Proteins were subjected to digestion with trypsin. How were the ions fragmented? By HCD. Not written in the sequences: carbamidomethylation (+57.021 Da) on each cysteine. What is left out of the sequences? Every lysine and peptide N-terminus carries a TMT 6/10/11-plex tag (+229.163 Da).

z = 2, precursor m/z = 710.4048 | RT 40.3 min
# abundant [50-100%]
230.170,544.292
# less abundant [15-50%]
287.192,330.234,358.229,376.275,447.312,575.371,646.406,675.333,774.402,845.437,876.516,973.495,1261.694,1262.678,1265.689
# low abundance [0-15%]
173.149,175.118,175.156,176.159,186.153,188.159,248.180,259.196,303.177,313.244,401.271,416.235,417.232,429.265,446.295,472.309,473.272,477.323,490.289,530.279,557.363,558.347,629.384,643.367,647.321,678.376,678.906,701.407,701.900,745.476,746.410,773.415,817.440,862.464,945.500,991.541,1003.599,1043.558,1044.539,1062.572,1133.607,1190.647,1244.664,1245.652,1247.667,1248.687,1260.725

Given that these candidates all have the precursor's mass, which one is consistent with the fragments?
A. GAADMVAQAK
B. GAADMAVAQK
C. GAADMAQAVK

Answer: A

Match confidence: 0.99
Fragment assignments: {"376.275": "y1", "447.312": "y2", "575.371": "y3", "646.406": "y4", "745.476": "y5", "876.516": "y6", "991.541": "y7", "1062.572": "y8", "1133.607": "y9", "287.192": "b1", "358.229": "b2", "429.265": "b3", "544.292": "b4", "675.333": "b5", "774.402": "b6", "845.437": "b7", "973.495": "b8", "1044.539": "b9", "557.363": "y3-H2O", "558.347": "y3-NH3", "629.384": "y4-NH3", "259.196": "a1", "330.234": "a2", "401.271": "a3", "746.410": "a6", "817.440": "a7", "945.500": "a8", "230.170": "tag ion"}